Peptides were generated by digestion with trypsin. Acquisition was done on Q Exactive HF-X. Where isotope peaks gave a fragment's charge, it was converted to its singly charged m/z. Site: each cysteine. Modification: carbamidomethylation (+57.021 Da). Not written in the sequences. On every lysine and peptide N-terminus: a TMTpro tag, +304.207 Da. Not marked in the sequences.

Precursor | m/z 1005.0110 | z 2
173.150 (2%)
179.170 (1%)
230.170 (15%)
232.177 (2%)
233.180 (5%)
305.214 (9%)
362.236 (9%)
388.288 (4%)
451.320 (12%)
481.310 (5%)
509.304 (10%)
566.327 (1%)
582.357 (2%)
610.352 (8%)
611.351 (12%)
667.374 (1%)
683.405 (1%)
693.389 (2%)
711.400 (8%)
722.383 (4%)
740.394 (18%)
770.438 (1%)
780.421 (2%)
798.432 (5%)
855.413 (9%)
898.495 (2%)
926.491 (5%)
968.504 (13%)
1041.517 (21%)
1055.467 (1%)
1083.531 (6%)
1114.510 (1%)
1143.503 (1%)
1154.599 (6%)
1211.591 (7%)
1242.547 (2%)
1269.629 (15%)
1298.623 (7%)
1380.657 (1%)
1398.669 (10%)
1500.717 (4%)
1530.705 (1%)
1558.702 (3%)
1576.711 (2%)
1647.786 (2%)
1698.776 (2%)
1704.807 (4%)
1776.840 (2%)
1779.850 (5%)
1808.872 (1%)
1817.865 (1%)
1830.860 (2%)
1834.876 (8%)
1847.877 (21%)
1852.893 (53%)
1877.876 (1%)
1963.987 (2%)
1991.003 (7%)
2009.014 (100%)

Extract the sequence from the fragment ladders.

Precursor (2+) at m/z 1005.0110: neutral mass 2008.007 Da.

With water plus a proton (19.018) as the starting point, the y ladder from the C-terminus reads:
y1 451.320: +432.302 = K(+304.21)
y2 611.351: +160.031 = C(+57.02)
y3 740.394: +129.043 = E
y4 855.413: +115.019 = D
y5 968.504: +113.091 = L/I
y6 1083.531: +115.027 = D
y(n) 1211.591: +128.060 = a gap that fits Q, or A + G (order open)
y(n) 1298.623: +87.032 = S
y(n) 1500.717: +202.094 = a gap that fits A + M, or T + T (order open)
y(n) 1647.786: +147.069 = F
End of the y ladder to MH+: 361.23 = G with the terminal +304.21

b series, read from the N-terminus, starting from a proton (1.007):
b1 362.236: +361.229 = G with the terminal +304.21
b2 509.304: +147.068 = F
b3 610.352: +101.048 = T
b4 711.400: +101.048 = T
b5 798.432: +87.032 = S
b(n) 926.491: +128.059 = a gap that fits Q, or A + G (order open)
b(n) 1041.517: +115.026 = D
b(n) 1154.599: +113.082 = L/I
b(n) 1269.629: +115.030 = D
b(n) 1398.669: +129.040 = E
b(n) 1558.702: +160.033 = C(+57.02)
Delta mass, final b ion to full peptide (MH+ minus water): 432.30 = K(+304.21)

Reading, N- to C-terminus: GFTTS[128.059 Da]DLDECK (unresolved stretches are given as masses). L = Leu or Ile.

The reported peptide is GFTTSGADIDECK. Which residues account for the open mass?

128.059 = GA (calculated 128.059)
Peptide mass: 2008.007 Da (calculated).

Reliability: 99%
Fragment matches: intact tag = 305.214; b1 = 362.236; y1 = 451.320; a2 = 481.310; b2 = 509.304; a3 = 582.357; b3 = 610.352; y2 = 611.351; a4 = 683.405; b4-H2O = 693.389; b4 = 711.400; y3-H2O = 722.383; y3 = 740.394; a5 = 770.438; b5-H2O = 780.421; b5 = 798.432; y4 = 855.413; a7 = 898.495; b7 = 926.491; y5 = 968.504; b8 = 1041.517; y6 = 1083.531; b9 = 1154.599; y8 = 1211.591; b10 = 1269.629; y9 = 1298.623; b11-H2O = 1380.657; b11 = 1398.669; y11 = 1500.717; a12 = 1530.705; b12 = 1558.702; y12 = 1647.786; prec = 2009.014